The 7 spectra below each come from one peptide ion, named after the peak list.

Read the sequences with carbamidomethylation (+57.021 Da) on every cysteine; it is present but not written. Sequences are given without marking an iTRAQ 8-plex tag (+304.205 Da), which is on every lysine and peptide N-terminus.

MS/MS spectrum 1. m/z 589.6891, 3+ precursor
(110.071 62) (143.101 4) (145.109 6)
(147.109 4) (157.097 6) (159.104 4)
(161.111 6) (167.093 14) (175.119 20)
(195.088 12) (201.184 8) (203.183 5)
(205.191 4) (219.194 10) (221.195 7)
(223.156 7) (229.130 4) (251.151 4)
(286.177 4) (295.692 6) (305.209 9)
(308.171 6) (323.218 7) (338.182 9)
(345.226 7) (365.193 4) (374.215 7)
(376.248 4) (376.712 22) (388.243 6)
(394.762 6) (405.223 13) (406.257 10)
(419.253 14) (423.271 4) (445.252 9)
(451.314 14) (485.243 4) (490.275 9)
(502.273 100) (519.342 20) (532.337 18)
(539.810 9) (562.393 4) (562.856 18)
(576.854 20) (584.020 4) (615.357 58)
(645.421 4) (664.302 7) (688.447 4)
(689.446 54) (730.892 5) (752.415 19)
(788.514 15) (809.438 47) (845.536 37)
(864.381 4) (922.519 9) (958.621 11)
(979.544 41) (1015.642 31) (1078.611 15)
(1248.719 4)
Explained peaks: 110.071 = immonium H; 157.097 = internal VG; 167.093 = internal GH-CO; 175.119 = y1; 195.088 = internal GH; 223.156 = internal HI-CO; 229.130 = y2-NH3; 251.151 = internal HI; 308.171 = internal LGH; 365.193 = internal GLGH; 374.215 = y4; 376.712 = y8++; 405.223 = y9++; 406.257 = b1; 445.252 = y5; 485.243 = y6-NH3; 490.275 = y11++; 502.273 = y6; 519.342 = b2; 539.810 = y12++; 576.854 = b9++; 584.020 = precursor-NH3+++; 615.357 = y7; 689.446 = b4; 752.415 = y8; 788.514 = b5; 809.438 = y9; 845.536 = b6; 922.519 = y10; 958.621 = b7; 979.544 = y11; 1015.642 = b8; 1078.611 = y12; 1248.719 = y14
Proposed sequence: TLAVVGLGHIGAGAAR (confident)

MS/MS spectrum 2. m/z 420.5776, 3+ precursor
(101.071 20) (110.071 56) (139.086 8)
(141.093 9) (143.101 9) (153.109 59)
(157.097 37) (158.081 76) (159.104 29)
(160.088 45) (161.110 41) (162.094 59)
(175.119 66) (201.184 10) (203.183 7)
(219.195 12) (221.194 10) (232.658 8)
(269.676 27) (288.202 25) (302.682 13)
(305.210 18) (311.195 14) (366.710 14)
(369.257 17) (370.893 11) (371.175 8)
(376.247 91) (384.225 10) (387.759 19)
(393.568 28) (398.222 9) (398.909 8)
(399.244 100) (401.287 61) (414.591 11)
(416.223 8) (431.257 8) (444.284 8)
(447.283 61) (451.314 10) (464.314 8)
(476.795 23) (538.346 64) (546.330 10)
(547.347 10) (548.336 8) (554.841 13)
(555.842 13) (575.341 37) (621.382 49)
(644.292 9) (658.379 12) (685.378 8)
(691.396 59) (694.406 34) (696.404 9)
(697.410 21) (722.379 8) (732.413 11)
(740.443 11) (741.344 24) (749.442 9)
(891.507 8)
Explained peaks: 101.071 = immonium Q; 110.071 = immonium H; 175.119 = y1; 269.676 = y4++; 288.202 = y2; 305.210 = tag ion; 376.247 = b1; 399.244 = precursor-CH4SO+++; 401.287 = y3; 447.283 = b2; 538.346 = y4; 547.347 = a3; 575.341 = b3; 621.382 = y5-CH4SO; 658.379 = b4-CH4SO; 685.378 = y5; 722.379 = b4; 749.442 = y6-CH4SO
Proposed sequence: AAQM[+15.9949]HLLR (confident)

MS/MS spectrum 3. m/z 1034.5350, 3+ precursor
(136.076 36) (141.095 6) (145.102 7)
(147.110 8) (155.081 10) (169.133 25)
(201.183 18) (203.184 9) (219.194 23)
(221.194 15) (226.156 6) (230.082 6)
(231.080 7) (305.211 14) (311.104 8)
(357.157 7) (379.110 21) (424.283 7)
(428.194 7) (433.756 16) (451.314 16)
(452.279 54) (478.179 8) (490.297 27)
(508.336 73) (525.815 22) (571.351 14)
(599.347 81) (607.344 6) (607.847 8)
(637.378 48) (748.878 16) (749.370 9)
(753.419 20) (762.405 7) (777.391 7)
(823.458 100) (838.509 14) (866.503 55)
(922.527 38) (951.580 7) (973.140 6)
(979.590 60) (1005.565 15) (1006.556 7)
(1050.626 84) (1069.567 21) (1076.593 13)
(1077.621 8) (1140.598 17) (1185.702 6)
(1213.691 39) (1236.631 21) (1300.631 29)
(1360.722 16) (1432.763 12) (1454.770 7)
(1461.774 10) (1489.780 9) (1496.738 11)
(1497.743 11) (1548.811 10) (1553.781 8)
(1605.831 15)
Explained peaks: 136.076 = immonium Y; 155.081 = internal PG; 305.211 = tag ion; 311.104 = internal YM[+15.9949]; 357.157 = internal PVC; 379.110 = internal CAM[+15.9949]; 424.283 = a1; 428.194 = internal PVCA; 451.314 = y1; 452.279 = b1; 478.179 = internal VCAM[+15.9949]; 508.336 = y2; 571.351 = a2; 599.347 = b2; 637.378 = y3; 748.878 = y10++; 753.419 = b4; 777.391 = y11++; 823.458 = y4; 838.509 = a5; 866.503 = b5; 922.527 = y5; 979.590 = b6; 1005.565 = y6-CH4SO; 1050.626 = b7; 1069.567 = y6; 1076.593 = y7-CH4SO; 1140.598 = y7; 1213.691 = b8; 1236.631 = y8-CH4SO; 1300.631 = y8; 1360.722 = b9; 1461.774 = b10; 1489.780 = y11-CH4SO; 1496.738 = y10; 1497.743 = y10 isotope; 1548.811 = b11; 1553.781 = y11; 1605.831 = b12
Proposed sequence: FFPGLIAYM[+15.9949]TSGPVCAM[+15.9949]VWEGK (confident)

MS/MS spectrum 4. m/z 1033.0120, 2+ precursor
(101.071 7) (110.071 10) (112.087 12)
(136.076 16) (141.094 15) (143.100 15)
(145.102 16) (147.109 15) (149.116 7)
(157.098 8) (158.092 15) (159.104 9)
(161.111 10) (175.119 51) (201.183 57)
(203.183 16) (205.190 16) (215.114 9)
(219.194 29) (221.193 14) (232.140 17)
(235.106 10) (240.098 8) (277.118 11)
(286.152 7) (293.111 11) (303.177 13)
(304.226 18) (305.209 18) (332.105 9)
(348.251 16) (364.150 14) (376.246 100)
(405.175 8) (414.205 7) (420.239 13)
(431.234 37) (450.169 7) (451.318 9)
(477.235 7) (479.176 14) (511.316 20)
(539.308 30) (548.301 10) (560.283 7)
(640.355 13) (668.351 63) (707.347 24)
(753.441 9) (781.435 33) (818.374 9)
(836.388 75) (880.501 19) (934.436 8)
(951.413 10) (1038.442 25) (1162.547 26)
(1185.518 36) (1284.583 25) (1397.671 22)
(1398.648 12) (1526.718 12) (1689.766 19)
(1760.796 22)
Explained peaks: 101.071 = immonium Q; 112.087 = immonium R-NH3; 136.076 = immonium Y; 158.092 = y1-NH3; 175.119 = y1; 215.114 = y2-NH3; 232.140 = y2; 235.106 = internal FS; 277.118 = internal EF; 286.152 = y3-NH3; 293.111 = internal YE; 303.177 = y3; 348.251 = a1; 376.246 = b1; 405.175 = internal FEQ; 414.205 = y4-NH3; 431.234 = y4; 479.176 = internal FSDE; 511.316 = a2; 539.308 = b2; 560.283 = y5; 640.355 = a3; 668.351 = b3; 707.347 = y6; 753.441 = a4; 781.435 = b4; 818.374 = y7-H2O; 836.388 = y7; 880.501 = b5; 951.413 = y8; 1038.442 = y9; 1185.518 = y10; 1284.583 = y11; 1397.671 = y12; 1526.718 = y13; 1689.766 = y14
Proposed sequence: AYELVFSDEFEQAGR (confident)

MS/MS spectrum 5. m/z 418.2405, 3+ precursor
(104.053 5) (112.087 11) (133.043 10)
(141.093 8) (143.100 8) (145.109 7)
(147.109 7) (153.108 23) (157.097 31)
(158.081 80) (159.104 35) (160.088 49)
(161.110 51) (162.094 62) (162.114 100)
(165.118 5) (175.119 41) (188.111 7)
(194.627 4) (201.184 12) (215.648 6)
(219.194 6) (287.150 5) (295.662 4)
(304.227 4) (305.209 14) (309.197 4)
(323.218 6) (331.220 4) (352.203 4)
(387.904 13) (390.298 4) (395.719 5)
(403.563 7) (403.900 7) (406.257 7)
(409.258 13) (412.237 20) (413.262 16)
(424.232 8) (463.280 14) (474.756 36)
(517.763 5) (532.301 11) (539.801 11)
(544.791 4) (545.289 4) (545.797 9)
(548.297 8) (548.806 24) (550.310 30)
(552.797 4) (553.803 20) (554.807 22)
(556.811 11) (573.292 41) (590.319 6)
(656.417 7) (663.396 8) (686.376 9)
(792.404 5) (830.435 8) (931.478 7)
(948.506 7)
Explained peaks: 112.087 = immonium R-NH3; 133.043 = immonium C(cam); 175.119 = y1; 215.648 = y3++; 287.150 = y4-NH3++; 295.662 = y4++; 305.209 = tag ion; 331.220 = y2; 352.203 = y5++; 395.719 = y6++; 406.257 = b1; 412.237 = precursor-H2O+++; 413.262 = y3-NH3; 424.232 = y7++; 463.280 = b2; 532.301 = b3-H2O; 539.801 = b7++; 550.310 = b3; 573.292 = y4-NH3; 590.319 = y4; 663.396 = b4; 686.376 = y5-NH3; 830.435 = y7-NH3
Proposed sequence: TGSLCVRR (confident)

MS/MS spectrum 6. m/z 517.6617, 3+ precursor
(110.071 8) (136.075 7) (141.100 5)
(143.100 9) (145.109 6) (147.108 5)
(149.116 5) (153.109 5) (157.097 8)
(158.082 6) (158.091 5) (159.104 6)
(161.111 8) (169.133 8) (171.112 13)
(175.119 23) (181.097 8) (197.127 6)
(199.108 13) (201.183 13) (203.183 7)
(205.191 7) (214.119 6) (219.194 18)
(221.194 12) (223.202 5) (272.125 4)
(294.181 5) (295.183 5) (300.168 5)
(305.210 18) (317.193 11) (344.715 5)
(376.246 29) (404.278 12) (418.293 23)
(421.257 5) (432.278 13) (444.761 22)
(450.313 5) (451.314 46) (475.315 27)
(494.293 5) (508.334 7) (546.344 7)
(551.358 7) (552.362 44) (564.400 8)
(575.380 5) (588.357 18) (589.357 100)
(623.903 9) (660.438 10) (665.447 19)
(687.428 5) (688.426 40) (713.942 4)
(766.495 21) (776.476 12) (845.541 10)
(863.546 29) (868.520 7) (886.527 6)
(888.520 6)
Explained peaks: 169.133 = internal VP-CO; 171.112 = internal PT-CO; 181.097 = internal PT-H2O; 197.127 = internal VP; 199.108 = internal PT; 214.119 = internal VN; 305.210 = tag ion; 376.246 = b1; 432.278 = y5++; 451.314 = y1; 475.315 = b2; 552.362 = y2; 588.357 = y8++; 589.357 = b3; 665.447 = y3; 688.426 = b4; 766.495 = y4; 845.541 = y5-H2O; 863.546 = y5; 868.520 = b6-H2O; 886.527 = b6
Proposed sequence: AVNVPTITK (confident)

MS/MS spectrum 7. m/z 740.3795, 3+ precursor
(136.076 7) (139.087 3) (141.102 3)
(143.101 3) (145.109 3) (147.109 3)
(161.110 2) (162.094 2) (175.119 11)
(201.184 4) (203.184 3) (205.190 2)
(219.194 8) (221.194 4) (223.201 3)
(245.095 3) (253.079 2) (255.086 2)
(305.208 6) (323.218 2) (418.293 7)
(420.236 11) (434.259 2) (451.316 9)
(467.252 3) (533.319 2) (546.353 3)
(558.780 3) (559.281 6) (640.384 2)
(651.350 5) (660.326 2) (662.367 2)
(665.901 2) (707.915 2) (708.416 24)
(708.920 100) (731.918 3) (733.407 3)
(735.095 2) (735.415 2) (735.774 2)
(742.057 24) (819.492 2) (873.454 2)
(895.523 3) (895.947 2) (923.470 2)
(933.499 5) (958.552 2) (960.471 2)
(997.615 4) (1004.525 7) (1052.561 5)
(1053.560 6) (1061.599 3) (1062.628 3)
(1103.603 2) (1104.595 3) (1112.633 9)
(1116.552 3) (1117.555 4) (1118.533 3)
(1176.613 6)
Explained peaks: 175.119 = y1; 418.293 = b1; 546.353 = b2; 558.780 = y9++; 660.326 = y5; 933.499 = b6; 1004.525 = b7; 1052.561 = y9-CH4SO; 1053.560 = y9-CH4SO isotope; 1103.603 = b8; 1116.552 = y9
Proposed sequence: LQASNDAVPM[+15.9949]IVCEVPR (probable)

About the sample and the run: Source organism: Phaeodactylum tricornutum. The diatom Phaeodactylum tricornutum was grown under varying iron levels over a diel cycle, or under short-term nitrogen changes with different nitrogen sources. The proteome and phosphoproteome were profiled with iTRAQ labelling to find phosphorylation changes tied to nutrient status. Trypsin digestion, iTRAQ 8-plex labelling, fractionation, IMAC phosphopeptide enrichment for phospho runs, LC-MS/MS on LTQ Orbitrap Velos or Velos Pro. The proteins were cleaved with trypsin. Measured on LTQ Orbitrap Velos.